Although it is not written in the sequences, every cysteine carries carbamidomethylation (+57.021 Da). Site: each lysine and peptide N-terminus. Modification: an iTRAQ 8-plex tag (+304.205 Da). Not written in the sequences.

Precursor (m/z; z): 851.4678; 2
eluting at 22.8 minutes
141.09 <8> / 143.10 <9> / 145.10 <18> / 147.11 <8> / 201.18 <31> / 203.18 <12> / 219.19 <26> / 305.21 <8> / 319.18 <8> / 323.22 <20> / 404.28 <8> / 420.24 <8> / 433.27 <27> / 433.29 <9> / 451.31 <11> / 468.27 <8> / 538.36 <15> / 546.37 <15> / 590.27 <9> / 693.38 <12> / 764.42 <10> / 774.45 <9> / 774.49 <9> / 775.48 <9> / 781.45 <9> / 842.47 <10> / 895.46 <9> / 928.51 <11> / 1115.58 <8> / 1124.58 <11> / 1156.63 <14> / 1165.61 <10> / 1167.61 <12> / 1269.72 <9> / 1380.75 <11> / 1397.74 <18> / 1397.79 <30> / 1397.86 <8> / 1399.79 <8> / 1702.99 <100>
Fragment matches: 433.27 is b1 | 546.37 is b2 | 538.36 is y2 | 1156.63 is y7 | 928.51 is y5 | 451.31 is y1 | 764.42 is y4-NH3 | 842.47 is precursor-H2O^2+ | 774.45 is b4 | 1269.72 is y8 | 781.45 is y4
Assignment: QLLDFNESK, secure, 99%
Modified residues: only the fixed ones
Molecular formula: C62[13C]14H124N18[15N]2O23
Theoretical neutral mass: 1700.9559 Da
Share of listed intensity explained: 24%
Cleavages seen: 6 of 8
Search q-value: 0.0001
Measured neutral mass: 1700.921 Da
Order not fixed by the main ion series: L3-D4, N6-E7

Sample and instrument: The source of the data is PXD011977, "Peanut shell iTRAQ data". This one is from Arachis hypogaea. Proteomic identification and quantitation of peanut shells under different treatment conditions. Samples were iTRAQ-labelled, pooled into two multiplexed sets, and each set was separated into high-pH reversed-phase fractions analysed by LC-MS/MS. Recorded for this sample: run type: fraction series; material: shell; extract: high-pH reversed-phase peptide fraction; itraq channels: mixed treatment conditions. enzyme=trypsin. Spectrometer: TripleTOF 5600.